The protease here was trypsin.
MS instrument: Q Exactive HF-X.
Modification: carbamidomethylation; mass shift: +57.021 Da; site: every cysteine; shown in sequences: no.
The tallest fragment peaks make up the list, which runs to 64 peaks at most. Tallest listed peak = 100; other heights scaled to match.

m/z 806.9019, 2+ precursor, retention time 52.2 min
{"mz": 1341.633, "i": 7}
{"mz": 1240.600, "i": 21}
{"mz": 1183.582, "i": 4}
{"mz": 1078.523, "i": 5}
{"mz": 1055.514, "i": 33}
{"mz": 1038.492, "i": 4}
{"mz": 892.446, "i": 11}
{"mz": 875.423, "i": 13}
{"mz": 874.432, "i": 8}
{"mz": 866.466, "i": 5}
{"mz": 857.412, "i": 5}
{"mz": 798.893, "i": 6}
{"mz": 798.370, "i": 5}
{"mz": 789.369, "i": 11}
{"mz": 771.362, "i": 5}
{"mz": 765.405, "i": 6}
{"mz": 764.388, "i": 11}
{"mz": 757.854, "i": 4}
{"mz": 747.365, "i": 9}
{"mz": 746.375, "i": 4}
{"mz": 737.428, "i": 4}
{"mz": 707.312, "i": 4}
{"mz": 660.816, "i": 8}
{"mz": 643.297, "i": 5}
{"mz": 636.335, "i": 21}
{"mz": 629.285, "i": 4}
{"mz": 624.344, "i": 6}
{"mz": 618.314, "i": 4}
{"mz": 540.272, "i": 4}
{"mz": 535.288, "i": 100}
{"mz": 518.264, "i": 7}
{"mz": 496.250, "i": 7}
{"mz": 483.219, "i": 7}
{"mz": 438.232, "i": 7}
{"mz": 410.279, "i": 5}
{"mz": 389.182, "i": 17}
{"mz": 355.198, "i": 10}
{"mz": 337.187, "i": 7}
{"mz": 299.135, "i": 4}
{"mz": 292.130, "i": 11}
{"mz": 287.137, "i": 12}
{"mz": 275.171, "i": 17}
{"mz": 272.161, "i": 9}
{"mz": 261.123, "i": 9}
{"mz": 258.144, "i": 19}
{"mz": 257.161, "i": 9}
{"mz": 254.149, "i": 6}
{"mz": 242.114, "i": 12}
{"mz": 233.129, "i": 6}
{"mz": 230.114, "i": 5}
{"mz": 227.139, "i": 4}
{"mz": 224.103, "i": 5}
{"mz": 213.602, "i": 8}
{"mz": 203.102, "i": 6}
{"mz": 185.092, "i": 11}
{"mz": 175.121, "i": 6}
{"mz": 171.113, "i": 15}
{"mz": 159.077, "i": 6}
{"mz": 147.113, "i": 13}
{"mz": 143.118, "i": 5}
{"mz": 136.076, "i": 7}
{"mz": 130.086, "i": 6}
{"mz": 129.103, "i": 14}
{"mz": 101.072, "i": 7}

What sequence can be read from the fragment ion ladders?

The 2+ precursor ion, m/z 806.9019, has neutral mass 1611.789 Da.

With water plus a proton (19.018) as the starting point, the y ladder from the C-terminus reads:
y1 147.113: +128.095 = K
y2 275.171: +128.058 = Q
y3 438.232: +163.061 = Y
y4 535.288: +97.056 = P
y5 636.335: +101.047 = T
y6 764.388: +128.053 = Q
y7 892.446: +128.058 = Q
y8 1055.514: +163.068 = Y
y9 1183.582: +128.068 = Q
y10 1240.600: +57.018 = G
y11 1341.633: +101.033 = T
End of the y ladder to MH+: 271.16 = an open gap

b series from the N-terminal end, starting value H+ (1.007):
b2 171.113: +170.106 = a gap (could be A + V, or G + L/I, in either order)
b3 272.161: +101.048 = T
b? 1078.523: +806.362 = an open gap

From these steps alone: <gap 170.106>TTGQYQQTPYQK.

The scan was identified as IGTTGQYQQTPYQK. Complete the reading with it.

The gap of 170.106 is IG, calculated 170.106.
Calculated mass 1611.789 Da; observed 1611.789 Da.

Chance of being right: 99%
Peak assignments: y4 at 535.29, y8 at 1055.51, y10 at 1240.60, y5 at 636.34, y2-NH3 at 258.14, y2 at 275.17, internal PYQ at 389.18, b2 at 171.11, y1-H2O at 129.10, y1 at 147.11, y7-NH3 at 875.42, internal TGQ at 287.14, internal TT-H2O at 185.09, y7 at 892.45, y6 at 764.39, internal QY at 292.13, b4-H2O at 355.20, y6-NH3 at 747.37, b3 at 272.16, internal PY at 261.12, y2-H2O at 257.16, y7-H2O at 874.43, y4-NH3 at 518.26, y3 at 438.23, Imm-Y at 136.08, y11 at 1341.63, Imm-Q at 101.07, internal GT at 159.08, y1-NH3 at 130.09, b3-H2O at 254.15, internal TT at 203.10, internal PY-CO at 233.13, internal QT at 230.11, a2 at 143.12, b10 at 1078.52, b6-H2O at 540.27, y8-NH3 at 1038.49, y6-H2O at 746.38, y5-H2O at 618.31, y9 at 1183.58